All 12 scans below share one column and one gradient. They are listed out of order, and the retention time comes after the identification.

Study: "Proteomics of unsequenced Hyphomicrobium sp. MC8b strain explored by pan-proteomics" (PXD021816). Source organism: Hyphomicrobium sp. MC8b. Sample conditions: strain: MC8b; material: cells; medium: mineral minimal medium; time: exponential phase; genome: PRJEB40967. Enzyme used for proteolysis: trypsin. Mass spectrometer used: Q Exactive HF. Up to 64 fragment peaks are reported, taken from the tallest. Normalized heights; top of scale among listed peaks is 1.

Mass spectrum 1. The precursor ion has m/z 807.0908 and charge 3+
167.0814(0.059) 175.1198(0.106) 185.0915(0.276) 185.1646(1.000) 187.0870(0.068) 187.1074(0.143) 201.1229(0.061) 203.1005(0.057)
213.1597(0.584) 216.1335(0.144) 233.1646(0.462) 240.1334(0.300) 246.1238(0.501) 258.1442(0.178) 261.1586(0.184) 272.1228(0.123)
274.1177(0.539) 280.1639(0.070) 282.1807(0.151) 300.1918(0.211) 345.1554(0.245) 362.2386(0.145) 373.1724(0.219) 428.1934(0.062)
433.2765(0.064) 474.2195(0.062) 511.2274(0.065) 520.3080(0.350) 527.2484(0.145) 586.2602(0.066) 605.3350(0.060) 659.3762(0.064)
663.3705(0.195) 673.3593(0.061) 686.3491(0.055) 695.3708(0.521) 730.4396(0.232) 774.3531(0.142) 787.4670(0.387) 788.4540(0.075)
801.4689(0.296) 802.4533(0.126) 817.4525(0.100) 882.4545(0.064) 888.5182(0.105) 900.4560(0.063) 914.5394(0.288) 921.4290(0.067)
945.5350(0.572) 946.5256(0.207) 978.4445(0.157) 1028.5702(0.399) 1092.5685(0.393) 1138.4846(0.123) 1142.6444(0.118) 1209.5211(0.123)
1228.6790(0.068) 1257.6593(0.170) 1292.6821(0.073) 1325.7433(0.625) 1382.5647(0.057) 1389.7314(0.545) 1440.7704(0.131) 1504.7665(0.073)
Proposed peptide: IVSWATTGVDPSIM[Oxidation]GTGPISASKK
Certainty: 99%
Fragment annotation: 167.0814 PS-18 internal, 185.0915 PS internal, 185.1646 a2, 187.1074 VS internal, 201.1229 SI internal, 203.1005 TT internal, 213.1597 b2, 216.1335 SK internal, 240.1334 TGV-18 internal, 246.1238 SW-28 internal, 258.1442 TGV internal, 272.1228 GVD internal, 274.1177 SW internal, 282.1807 b3-18, 300.1918 b3, 345.1554 SWA internal, 362.2386 y3, 373.1724 TGVD internal, 433.2765 y4, 520.3080 y5, 663.3705 y14-64^2+, 695.3708 y14^2+, 730.4396 y7, 787.4670 y8, 888.5182 y9, 945.5350 y10, 1028.5702 y11-64, 1092.5685 y11, 1292.6821 y13, 1325.7433 y14-64, 1389.7314 y14, 1440.7704 y15-64, 1504.7665 y15
tR = 61.1 min

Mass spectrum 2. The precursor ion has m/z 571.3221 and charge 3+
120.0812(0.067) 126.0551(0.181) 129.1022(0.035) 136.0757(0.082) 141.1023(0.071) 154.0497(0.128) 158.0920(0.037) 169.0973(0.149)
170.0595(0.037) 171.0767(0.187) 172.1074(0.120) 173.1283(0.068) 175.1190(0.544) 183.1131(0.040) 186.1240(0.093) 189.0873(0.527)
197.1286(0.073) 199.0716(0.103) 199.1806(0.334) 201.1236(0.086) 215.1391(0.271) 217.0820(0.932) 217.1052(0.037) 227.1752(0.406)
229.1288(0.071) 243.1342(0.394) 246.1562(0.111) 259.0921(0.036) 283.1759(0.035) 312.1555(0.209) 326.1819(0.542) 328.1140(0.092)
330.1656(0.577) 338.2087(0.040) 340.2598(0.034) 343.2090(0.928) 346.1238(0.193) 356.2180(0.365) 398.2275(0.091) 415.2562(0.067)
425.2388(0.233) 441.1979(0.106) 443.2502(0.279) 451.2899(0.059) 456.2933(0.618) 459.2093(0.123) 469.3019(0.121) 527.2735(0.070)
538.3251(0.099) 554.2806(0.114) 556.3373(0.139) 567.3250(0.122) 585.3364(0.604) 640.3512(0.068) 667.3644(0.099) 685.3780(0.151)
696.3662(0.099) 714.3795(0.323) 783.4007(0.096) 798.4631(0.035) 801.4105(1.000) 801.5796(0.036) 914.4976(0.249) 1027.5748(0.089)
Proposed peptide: SELLLELLSEEIPAR
Certainty: 99%
Fragment annotation: 141.1023 PA-28 internal, 158.0920 y1-17, 169.0973 PA internal, 172.1074 y3^2+, 173.1283 LS-28 internal, 175.1190 y1, 183.1131 LS-18 internal, 189.0873 a2, 199.0716 b2-18, 199.1806 LL-28 internal, 201.1236 LS internal, 215.1391 EL-28 internal, 217.0820 b2, 227.1752 LL internal, 229.1288 y2-17, 243.1342 EL internal, 246.1562 y2, 259.0921 EE internal, 312.1555 b3-18, 326.1819 y3-17, 328.1140 SEE-18 internal, 330.1656 b3, 338.2087 ELL-18 internal, 340.2598 LLL internal, 343.2090 y3, 346.1238 SEE internal, 356.2180 ELL internal, 415.2562 a4, 425.2388 b4-18, 443.2502 b4, 456.2933 y4, 459.2093 LSEE internal, 469.3019 ELLL internal, 538.3251 b5-18, 556.3373 b5, 567.3250 y5-18, 585.3364 y5, 667.3644 b6-18, 685.3780 b6, 696.3662 y6-18, 714.3795 y6, 783.4007 y7-18, 798.4631 b7, 801.4105 y7, 914.4976 y8, 1027.5748 y9
tR = 87.7 min

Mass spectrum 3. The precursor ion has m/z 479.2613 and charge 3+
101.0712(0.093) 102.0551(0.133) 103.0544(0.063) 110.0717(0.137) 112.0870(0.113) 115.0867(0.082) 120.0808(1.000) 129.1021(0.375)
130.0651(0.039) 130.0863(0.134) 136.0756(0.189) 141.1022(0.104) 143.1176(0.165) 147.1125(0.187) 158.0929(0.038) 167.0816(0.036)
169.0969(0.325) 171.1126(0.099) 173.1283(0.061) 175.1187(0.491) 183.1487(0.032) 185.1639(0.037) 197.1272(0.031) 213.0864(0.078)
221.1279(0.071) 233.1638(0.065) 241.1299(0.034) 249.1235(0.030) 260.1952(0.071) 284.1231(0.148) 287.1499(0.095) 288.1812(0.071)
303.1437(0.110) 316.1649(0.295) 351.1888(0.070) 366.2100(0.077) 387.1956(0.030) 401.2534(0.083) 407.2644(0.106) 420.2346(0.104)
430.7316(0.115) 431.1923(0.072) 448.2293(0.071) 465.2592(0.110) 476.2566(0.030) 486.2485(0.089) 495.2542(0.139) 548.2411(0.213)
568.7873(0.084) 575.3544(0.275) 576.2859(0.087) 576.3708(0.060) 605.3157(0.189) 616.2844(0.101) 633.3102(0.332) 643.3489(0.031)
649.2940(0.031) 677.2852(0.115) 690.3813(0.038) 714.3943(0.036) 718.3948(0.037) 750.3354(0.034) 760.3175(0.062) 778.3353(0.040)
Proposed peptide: YRGAQGLDPAFIK
Certainty: 99%
Fragment annotation: 101.0712 Imm-Q, 112.0870 Imm-R-17, 120.0808 Imm-F, 129.1021 y1-18, 130.0863 y1-17, 136.0756 Imm-Y, 147.1125 y1, 260.1952 y2, 284.1231 DPA internal, 288.1812 y5^2+, 303.1437 b2-17, 316.1649 PAF internal, 407.2644 y3, 420.2346 a4, 431.1923 DPAF internal, 448.2293 b4, 575.3544 y5, 576.2859 b5, 605.3157 a6, 616.2844 b6-17, 633.3102 b6, 690.3813 y6
tR = 44.3 min

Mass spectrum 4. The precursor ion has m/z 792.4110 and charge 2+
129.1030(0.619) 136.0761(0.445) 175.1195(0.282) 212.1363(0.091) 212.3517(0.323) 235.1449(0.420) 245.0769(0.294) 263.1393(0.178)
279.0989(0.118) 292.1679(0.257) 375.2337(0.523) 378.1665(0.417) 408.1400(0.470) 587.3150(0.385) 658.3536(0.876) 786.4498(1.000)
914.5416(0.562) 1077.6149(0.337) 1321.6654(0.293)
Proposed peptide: VYDEYKKAPDVTR
Certainty: 99%
Fragment annotation: 136.0761 Imm-Y, 175.1195 y1, 235.1449 a2, 245.0769 DE internal, 263.1393 b2, 279.0989 YD internal, 292.1679 YK internal, 375.2337 y3, 378.1665 b3, 408.1400 YDE internal, 587.3150 y5, 658.3536 y6, 786.4498 y7, 914.5416 y8, 1077.6149 y9, 1321.6654 y11
tR = 22.3 min

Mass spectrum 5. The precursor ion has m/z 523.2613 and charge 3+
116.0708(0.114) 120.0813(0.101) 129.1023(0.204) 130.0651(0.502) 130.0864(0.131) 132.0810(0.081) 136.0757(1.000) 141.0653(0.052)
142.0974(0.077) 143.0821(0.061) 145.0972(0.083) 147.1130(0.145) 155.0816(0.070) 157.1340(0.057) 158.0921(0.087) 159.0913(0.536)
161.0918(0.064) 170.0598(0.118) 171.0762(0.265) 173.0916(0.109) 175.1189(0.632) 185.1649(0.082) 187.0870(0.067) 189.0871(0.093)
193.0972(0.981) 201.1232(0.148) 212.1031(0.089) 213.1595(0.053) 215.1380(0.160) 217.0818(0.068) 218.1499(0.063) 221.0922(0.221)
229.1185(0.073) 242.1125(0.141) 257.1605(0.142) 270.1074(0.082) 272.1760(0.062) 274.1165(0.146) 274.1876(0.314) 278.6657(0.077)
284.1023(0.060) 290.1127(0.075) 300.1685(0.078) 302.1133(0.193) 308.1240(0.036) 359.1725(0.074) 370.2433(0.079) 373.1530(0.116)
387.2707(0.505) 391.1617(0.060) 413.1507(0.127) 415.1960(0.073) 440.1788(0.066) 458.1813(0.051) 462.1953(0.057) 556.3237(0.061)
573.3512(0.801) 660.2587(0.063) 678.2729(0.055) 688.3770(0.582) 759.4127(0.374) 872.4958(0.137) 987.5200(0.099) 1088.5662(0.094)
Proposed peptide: GYSTATDLADWLVR
Certainty: 99%
Fragment annotation: 136.0757 Imm-Y, 145.0972 TA-28 internal, 155.0816 TA-18 internal, 158.0921 y1-17, 159.0913 Imm-W, 161.0918 ST-28 internal, 171.0762 ST-18 internal, 173.0916 TA internal, 175.1189 y1, 185.1649 LV-28 internal, 189.0871 ST internal, 193.0972 a2, 201.1232 DL-28 internal, 213.1595 LV internal, 217.0818 TD internal, 221.0922 b2, 229.1185 DL internal, 257.1605 y2-17, 272.1760 WL-28 internal, 274.1165 DW-28 internal, 274.1876 y2, 278.6657 y4-17^2+, 290.1127 b3-18, 300.1685 WL internal, 302.1133 DW internal, 308.1240 b3, 370.2433 y3-17, 373.1530 ADW internal, 387.2707 y3, 391.1617 b4-18, 415.1960 DWL internal, 462.1953 b5-18, 556.3237 y4-17, 573.3512 y4, 678.2729 b7-18, 688.3770 y5, 759.4127 y6, 872.4958 y7, 987.5200 y8, 1088.5662 y9
tR = 82.1 min

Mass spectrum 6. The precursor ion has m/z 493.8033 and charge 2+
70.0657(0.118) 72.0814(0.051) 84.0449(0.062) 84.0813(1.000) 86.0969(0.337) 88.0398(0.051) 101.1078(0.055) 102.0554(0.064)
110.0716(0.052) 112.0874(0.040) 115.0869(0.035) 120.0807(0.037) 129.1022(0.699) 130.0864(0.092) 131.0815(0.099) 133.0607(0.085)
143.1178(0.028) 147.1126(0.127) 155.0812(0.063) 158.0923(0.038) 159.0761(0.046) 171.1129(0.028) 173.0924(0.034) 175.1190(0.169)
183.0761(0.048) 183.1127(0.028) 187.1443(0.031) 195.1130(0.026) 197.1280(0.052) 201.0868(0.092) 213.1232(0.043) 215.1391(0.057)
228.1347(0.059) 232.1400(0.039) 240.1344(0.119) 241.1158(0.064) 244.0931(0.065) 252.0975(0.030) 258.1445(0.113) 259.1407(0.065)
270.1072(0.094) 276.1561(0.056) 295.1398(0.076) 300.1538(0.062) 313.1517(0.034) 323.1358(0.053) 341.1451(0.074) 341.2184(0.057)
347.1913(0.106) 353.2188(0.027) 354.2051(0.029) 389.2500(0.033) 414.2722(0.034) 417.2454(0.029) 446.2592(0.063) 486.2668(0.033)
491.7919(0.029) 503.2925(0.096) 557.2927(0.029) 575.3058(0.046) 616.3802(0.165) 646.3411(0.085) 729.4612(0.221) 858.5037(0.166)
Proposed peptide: KEILNLTR
Certainty: 99%
Fragment annotation: 84.0449 Imm-E-18, 84.0813 Imm-K-17, 86.0969 Imm-L/I, 101.1078 a1, 102.0554 Imm-E, 112.0874 Imm-R-17, 158.0923 y1-17, 175.1190 y1, 240.1344 b2-18, 241.1158 b2-17, 258.1445 b2, 259.1407 y2-17, 341.2184 ILN internal, 353.2188 b3-18, 354.2051 b3-17, 389.2500 y3, 486.2668 y4-17, 503.2925 y4, 616.3802 y5, 729.4612 y6, 858.5037 y7
tR = 28.9 min

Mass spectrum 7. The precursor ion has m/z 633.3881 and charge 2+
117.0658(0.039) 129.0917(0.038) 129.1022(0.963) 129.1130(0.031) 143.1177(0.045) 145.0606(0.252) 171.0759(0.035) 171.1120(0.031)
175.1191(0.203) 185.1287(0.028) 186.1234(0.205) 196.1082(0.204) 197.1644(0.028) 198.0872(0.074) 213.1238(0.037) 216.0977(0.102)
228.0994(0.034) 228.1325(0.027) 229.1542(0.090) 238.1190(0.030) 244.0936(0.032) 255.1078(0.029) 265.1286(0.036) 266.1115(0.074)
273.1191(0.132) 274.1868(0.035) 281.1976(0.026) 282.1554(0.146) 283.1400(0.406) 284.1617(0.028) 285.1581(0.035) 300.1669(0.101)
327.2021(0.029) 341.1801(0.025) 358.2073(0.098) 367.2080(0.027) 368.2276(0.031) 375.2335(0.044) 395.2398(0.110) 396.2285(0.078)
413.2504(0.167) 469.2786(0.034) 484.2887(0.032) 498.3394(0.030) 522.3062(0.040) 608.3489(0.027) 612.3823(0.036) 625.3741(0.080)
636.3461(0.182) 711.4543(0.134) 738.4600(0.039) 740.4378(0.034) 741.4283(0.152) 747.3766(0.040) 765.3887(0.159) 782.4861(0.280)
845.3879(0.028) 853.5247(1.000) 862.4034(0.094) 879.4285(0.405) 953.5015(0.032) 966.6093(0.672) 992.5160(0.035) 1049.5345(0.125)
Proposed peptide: NGKIAAVNLRPL
Certainty: 99%
Fragment annotation: 129.1130 Imm-R, 143.1177 AV-28 internal, 171.1120 AV internal, 185.1287 IA internal, 186.1234 GK internal, 228.1325 NL internal, 229.1542 y2, 282.1554 b3-18, 283.1400 b3-17, 285.1581 AVN internal, 300.1669 b3, 327.2021 VNL internal, 368.2276 y3-17, 395.2398 b4-18, 413.2504 b4, 484.2887 b5, 498.3394 y4, 612.3823 y5, 711.4543 y6, 782.4861 y7, 853.5247 y8, 966.6093 y9
Probable co-eluting peptide: SGAGINENFTVR, charge 2, m/z 632.82; its peaks: 145.0606 b2, 175.1191 y1, 216.0977 b3, 273.1191 b4, 274.1868 y2, 375.2335 y3, 522.3062 y4, 636.3461 y5, 765.3887 y6, 879.4285 y7, 992.5160 y8, 1049.5345 y9
tR = 43.0 min

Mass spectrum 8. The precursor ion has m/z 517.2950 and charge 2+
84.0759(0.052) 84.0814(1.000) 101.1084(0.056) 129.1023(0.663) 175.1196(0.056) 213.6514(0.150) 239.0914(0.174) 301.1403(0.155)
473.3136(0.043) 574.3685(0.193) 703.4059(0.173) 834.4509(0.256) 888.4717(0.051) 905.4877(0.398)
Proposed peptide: KAMETLKGR
Certainty: 99%
Fragment annotation: 84.0814 Imm-K-17, 101.1084 a1, 175.1196 y1, 473.3136 y4, 574.3685 y5, 703.4059 y6, 834.4509 y7, 888.4717 y8-17, 905.4877 y8
tR = 6.6 min

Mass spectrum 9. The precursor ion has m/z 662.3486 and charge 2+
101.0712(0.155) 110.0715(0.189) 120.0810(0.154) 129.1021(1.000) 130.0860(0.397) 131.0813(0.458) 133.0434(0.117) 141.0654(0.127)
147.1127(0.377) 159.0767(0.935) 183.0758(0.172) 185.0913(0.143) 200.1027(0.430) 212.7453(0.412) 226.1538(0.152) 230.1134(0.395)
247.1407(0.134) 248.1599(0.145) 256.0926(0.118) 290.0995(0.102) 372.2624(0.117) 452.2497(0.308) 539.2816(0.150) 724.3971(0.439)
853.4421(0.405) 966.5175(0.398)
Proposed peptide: SAAQLEGSKGFTK
Certainty: 99%
Fragment annotation: 101.0712 Imm-Q, 120.0810 Imm-F, 129.1021 y1-18, 130.0860 y1-17, 131.0813 a2, 141.0654 b2-18, 147.1127 y1, 159.0767 b2, 200.1027 AQ internal, 230.1134 b3, 248.1599 y2, 452.2497 y4, 539.2816 y10-17^2+, 724.3971 y7, 853.4421 y8, 966.5175 y9
tR = 19.5 min

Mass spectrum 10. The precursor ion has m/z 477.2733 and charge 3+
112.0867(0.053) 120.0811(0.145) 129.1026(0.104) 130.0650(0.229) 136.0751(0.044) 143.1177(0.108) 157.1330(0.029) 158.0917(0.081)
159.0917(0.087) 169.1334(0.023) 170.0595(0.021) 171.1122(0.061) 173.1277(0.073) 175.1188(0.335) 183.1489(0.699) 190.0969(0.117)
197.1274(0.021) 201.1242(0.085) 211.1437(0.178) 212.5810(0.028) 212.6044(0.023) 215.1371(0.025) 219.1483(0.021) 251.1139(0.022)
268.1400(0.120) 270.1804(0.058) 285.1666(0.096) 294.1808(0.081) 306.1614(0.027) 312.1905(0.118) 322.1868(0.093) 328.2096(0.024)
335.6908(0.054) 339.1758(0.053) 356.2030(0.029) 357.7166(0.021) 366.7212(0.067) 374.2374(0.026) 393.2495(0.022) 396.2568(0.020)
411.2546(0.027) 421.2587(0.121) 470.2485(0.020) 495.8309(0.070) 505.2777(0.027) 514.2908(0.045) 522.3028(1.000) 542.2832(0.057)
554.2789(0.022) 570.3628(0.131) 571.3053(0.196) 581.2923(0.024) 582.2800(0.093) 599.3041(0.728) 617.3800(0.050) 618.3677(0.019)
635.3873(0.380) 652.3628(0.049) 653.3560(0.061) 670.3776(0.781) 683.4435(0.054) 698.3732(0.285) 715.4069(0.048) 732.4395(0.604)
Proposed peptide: QRAWGVPITVFR
Certainty: 99%
Fragment annotation: 112.0867 Imm-R-17, 120.0811 Imm-F, 158.0917 y1-17, 159.0917 Imm-W, 169.1334 VP-28 internal, 173.1277 TV-28 internal, 175.1188 y1, 183.1489 PI-28 internal, 197.1274 VP internal, 201.1242 TV internal, 211.1437 PI internal, 215.1371 IT internal, 268.1400 b2-17, 285.1666 b2, 294.1808 PIT-18 internal, 312.1905 PIT internal, 322.1868 y2, 328.2096 a3, 339.1758 b3-17, 356.2030 b3, 357.7166 y6-18^2+, 366.7212 y6^2+, 421.2587 y3, 505.2777 b9^2+, 514.2908 a4, 522.3028 y4, 542.2832 b4, 571.3053 a5, 581.2923 b5-18, 582.2800 b5-17, 599.3041 b5, 617.3800 y5-18, 635.3873 y5, 670.3776 a6, 698.3732 b6, 715.4069 y6-17, 732.4395 y6
Probable co-eluting peptide: GLVLPVGGIK, charge 2, m/z 476.81; its peaks: 171.1122 b2, 270.1804 b3, 374.2374 y4, 570.3628 y6, 683.4435 y7
tR = 63.9 min

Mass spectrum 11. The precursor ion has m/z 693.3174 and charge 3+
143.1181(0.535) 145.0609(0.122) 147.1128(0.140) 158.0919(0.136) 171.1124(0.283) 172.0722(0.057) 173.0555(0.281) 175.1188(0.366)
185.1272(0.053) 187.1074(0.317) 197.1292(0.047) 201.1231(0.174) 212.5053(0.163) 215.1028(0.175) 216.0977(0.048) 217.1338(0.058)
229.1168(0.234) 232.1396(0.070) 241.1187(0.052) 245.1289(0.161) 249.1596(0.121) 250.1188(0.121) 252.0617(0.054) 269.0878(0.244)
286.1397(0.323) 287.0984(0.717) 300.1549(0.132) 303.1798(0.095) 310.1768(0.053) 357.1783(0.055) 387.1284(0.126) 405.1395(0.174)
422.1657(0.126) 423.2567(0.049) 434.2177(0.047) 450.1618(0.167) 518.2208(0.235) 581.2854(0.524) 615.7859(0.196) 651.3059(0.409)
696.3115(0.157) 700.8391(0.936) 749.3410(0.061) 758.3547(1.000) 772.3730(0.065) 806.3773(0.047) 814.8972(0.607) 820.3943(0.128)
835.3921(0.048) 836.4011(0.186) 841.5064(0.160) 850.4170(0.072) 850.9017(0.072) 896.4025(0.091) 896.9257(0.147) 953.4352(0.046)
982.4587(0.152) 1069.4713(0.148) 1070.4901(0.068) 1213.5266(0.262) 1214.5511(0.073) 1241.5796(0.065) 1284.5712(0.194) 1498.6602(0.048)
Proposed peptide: DGNYIDVAGSSFRDFMAGR
Certainty: 99%
Fragment annotation: 143.1181 VA-28 internal, 145.0609 a2, 158.0919 y1-17, 171.1124 VA internal, 172.0722 GN internal, 173.0555 b2, 175.1188 y1, 187.1074 DV-28 internal, 201.1231 ID-28 internal, 215.1028 DV internal, 216.0977 AGS internal, 229.1168 ID internal, 232.1396 y2, 269.0878 b3-18, 286.1397 DVA internal, 287.0984 b3, 303.1798 y3, 422.1657 a4, 434.2177 y4, 450.1618 b4, 581.2854 y5, 615.7859 y11^2+, 651.3059 y12^2+, 696.3115 y6, 700.8391 y13^2+, 749.3410 b14^2+, 758.3547 y14^2+, 806.3773 y15-17^2+, 814.8972 y15^2+, 835.3921 y7-17, 982.4587 y8-17, 1284.5712 y12-17, 1498.6602 y14-17
tR = 81.2 min

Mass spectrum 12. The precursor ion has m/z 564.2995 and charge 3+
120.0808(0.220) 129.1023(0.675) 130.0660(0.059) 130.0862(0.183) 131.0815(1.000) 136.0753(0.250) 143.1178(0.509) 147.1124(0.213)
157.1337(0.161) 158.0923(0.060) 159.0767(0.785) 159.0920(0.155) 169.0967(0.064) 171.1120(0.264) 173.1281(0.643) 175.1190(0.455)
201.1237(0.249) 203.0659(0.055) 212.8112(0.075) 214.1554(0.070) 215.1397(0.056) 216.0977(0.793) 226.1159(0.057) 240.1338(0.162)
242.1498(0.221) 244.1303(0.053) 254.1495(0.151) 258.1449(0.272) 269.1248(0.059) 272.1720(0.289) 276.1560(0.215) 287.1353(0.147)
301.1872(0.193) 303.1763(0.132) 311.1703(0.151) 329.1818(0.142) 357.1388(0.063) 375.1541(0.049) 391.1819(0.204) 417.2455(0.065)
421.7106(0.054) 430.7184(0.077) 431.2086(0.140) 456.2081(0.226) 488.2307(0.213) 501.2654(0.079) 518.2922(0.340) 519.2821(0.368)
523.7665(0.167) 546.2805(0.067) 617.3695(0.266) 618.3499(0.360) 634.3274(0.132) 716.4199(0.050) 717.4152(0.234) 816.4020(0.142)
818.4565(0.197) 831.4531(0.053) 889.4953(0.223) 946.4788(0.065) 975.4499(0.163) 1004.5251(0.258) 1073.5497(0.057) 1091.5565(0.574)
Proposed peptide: [Gln->pyro-Glu]-QYRVSKDDVVTIER
Certainty: 99%
Fragment annotation: 136.0753 Imm-Y, 158.0923 y1-17, 175.1190 y1, 287.1353 y2-17, 417.2455 y3, 421.7106 b7-18^2+, 430.7184 b7^2+, 431.2086 b3, 488.2307 b8^2+, 501.2654 y4-17, 518.2922 y4, 617.3695 y5, 716.4199 y6, 831.4531 y7, 946.4788 y8, 975.4499 b8
tR = 42.8 min